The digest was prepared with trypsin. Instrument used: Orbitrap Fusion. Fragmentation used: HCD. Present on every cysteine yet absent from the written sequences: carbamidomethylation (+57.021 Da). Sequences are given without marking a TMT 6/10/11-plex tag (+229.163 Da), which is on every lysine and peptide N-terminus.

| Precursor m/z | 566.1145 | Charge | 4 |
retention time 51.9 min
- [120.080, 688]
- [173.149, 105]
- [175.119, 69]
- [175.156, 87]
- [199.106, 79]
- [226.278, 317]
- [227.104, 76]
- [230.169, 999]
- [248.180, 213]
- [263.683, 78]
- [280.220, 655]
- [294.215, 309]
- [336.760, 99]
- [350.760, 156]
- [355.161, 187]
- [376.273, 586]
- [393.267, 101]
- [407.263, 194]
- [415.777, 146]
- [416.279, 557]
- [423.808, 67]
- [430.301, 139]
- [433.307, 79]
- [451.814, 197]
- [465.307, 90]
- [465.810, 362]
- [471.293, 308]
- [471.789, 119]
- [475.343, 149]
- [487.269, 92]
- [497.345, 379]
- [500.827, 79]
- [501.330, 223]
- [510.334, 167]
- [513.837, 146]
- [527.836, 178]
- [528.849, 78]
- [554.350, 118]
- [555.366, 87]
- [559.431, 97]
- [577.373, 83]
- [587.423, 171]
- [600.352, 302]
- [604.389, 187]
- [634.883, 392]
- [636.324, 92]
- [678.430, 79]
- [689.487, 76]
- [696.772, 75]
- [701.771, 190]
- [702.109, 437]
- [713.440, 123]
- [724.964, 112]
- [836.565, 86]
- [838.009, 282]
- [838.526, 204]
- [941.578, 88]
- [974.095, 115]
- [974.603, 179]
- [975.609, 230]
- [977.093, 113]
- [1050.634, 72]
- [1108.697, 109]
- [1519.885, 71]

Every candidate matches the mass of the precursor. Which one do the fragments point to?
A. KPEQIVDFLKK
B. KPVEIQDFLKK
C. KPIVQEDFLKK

Option A, KPEQIVDFLKK.

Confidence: confident, 99%
Fragment annotation:
  120.08 F immonium
  230.17 cleaved tag
  294.22 b1++
  355.16 internal PEQ
  376.27 y1+
  407.26 b3++
  423.81 y3++
  471.29 b4++
  497.35 y4++
  527.84 b5++
  559.43 a1+
  577.37 b6++
  587.42 b1+
  604.39 y6++
  634.88 b7++
  724.96 y8++
  838.01 y10++
  941.58 b4+
  1108.70 y5+